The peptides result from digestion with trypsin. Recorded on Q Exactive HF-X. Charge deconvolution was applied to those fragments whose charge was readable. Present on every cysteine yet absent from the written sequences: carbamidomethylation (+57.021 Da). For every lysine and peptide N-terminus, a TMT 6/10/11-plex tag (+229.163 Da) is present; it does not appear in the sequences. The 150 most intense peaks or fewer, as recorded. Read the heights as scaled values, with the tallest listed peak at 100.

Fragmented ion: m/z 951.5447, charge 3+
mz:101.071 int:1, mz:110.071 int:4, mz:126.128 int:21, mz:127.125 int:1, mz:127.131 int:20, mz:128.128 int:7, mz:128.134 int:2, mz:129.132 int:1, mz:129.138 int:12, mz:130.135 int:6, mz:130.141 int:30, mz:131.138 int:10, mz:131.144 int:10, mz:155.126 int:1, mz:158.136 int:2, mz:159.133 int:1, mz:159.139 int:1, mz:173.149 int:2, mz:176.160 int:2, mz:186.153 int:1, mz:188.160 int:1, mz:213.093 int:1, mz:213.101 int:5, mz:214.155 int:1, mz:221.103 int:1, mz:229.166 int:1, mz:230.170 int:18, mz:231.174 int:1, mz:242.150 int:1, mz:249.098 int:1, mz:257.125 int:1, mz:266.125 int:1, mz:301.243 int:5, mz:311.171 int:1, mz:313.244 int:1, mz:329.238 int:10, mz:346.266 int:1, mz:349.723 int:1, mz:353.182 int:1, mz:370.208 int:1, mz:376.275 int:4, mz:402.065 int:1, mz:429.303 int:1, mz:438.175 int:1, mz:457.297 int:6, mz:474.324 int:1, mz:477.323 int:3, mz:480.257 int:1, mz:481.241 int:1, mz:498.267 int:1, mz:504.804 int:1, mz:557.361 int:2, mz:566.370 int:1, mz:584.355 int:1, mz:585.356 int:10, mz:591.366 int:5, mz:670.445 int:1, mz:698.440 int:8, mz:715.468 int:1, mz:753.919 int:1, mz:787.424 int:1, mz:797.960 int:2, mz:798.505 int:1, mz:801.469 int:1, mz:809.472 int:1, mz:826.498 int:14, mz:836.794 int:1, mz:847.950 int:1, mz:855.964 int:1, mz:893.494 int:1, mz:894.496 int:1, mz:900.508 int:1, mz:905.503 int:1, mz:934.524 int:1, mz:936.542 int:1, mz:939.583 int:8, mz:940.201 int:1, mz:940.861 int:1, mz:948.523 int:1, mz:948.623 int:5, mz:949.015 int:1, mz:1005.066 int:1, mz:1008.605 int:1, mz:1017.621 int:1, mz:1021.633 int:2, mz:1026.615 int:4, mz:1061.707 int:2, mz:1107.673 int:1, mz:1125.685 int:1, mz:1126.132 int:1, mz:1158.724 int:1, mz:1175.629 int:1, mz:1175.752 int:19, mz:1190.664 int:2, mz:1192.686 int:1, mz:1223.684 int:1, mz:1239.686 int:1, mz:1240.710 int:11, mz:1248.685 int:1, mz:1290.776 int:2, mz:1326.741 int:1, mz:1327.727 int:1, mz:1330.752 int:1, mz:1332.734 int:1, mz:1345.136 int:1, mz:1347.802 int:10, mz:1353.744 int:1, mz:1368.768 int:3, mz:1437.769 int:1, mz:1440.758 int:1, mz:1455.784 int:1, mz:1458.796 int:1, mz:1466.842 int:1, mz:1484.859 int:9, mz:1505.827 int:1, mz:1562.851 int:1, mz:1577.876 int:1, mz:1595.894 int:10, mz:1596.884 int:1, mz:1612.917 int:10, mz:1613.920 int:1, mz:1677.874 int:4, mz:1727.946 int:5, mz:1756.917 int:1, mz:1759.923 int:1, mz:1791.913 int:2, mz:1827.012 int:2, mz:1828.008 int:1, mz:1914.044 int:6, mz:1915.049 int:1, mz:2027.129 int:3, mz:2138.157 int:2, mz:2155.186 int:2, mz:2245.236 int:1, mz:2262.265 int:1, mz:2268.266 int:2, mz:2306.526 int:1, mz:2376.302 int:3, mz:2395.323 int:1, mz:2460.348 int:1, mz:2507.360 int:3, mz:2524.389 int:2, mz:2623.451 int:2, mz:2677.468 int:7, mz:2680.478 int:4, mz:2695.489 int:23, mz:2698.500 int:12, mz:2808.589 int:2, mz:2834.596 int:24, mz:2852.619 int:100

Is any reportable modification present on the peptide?
None.

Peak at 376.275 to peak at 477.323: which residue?
The peaks are 101.048 apart, matching threonine (T) with residue mass 101.048.

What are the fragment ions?
376.28 is y1 +K | 477.32 is y2 +T | 591.37 is y3 +N | 948.62 is y4 +K | 1061.71 is y5 +L | 1175.75 is y6 +N | 1290.78 is y7 +D | 1347.80 is y8 +G | 1484.86 is y9 +H | 1612.92 is y10 +Q | 1727.95 is y11 +D | 1827.01 is y12 +V | 1914.04 is y13 +S | 2027.13 is y14 +I | 2155.19 is y15 +Q | 2268.27 is y16 +L | 2524.39 is y18 +QQ | 329.24 is b1 +V | 457.30 is b2 +Q | 585.36 is b3 +Q | 698.44 is b4 +L | 826.50 is b5 +Q | 939.58 is b6 +I | 1026.62 is b7 +S | 1125.69 is b8 +V | 1240.71 is b9 +D | 1368.77 is b10 +Q | 1505.83 is b11 +H | 1562.85 is b12 +G | 1677.87 is b13 +D | 1791.91 is b14 +N | 2262.27 is b16 +LK | 2376.30 is b17 +N | 1158.72 is y6-NH3 | 1466.84 is y9-H2O | 1595.89 is y10-NH3 | 797.96 is y10-H2O²⁺ | 855.96 is y11-NH3²⁺ | 905.50 is y12-NH3²⁺ | 948.52 is y13-H2O²⁺ | 1005.07 is y14-H2O²⁺ | 2138.16 is y15-NH3 | 1126.13 is y16-NH3²⁺ | 2507.36 is y18-NH3 | 809.47 is b5-NH3 | 1008.61 is b7-H2O | 1107.67 is b8-H2O | 1223.68 is b9-NH3 | 2245.24 is b16-NH3 | 301.24 is a1 | 429.30 is a2 | 557.36 is a3 | 670.45 is a4 | 798.51 is a5 | 2852.62 is parent | 214.16 is int. QL-CO | 242.15 is int. QL | 257.13 is int. QQ | 266.13 is int. QH | 370.21 is int. QQL | 438.18 is int. DQHG | 498.27 is int. QQLQ | 101.07 is imm. Q | 110.07 is imm. H | 230.17 is cleaved tag | 126.13 is reporter ion | 127.13 is reporter ion | 127.13 is reporter ion | 128.13 is reporter ion | 128.13 is reporter ion | 129.13 is reporter ion | 129.14 is reporter ion | 130.14 is reporter ion | 130.14 is reporter ion | 131.14 is reporter ion | 131.14 is reporter ion | 231.17 is cleaved tag 13C | 1596.88 is y10-NH3 13C | 1613.92 is y10 13C | 1828.01 is y12 13C | 1915.05 is y13 13C

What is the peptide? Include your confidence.
1) VQQLQISVDQHGDNLKNTK | very high

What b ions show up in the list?
b1, b2, b3, b4, b5, b6, b7, b8, b9, b10, b11, b12, b13, b14, b16 and b17.

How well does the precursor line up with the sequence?
Against the calculated m/z of 951.5448, the error is -0.1 ppm.